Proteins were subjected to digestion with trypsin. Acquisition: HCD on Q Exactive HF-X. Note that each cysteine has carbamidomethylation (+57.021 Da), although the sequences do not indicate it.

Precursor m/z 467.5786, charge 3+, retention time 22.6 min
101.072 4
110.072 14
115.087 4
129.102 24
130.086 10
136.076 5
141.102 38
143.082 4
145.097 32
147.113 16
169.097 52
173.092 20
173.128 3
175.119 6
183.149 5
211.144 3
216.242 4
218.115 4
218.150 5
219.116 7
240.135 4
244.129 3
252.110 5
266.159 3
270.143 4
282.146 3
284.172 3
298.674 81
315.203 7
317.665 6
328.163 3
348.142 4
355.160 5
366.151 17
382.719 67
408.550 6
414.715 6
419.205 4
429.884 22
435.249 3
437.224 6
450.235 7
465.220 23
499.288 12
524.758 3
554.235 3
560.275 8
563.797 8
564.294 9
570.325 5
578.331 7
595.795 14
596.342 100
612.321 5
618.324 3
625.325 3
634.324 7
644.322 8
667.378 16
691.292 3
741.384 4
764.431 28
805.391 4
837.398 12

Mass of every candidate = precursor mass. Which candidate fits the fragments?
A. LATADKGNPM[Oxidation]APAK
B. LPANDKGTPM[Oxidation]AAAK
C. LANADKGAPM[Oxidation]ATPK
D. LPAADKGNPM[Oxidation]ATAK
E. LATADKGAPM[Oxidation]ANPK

D, peptide LPAADKGNPM[Oxidation]ATAK. b and y ions matched to peaks: 4 for A, 7 for B, 4 for C, 12 for D and 2 for E.

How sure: 0.99
Fragment assignments: 147.113 [y1], 218.150 [y2], 634.324 [y6], 317.665 [y6++], 805.391 [y8], 524.758 [y10++], 560.275 [y11++], 595.795 [y12++], 644.322 [y13++], 429.884 [y13+++], 211.144 [b2], 596.342 [b6], 298.674 [b6++], 129.102 [y1-H2O], 130.086 [y1-NH3], 570.325 [y6-CH4SO], 563.797 [y12-CH4SO++], 612.321 [y13-CH4SO++], 450.235 [b5-H2O], 578.331 [b6-H2O], 183.149 [a2], 240.135 [int. PAA], 244.129 [int. ATA], 355.160 [int. PAAD], 564.294 [y12-CH4SO++ 13C]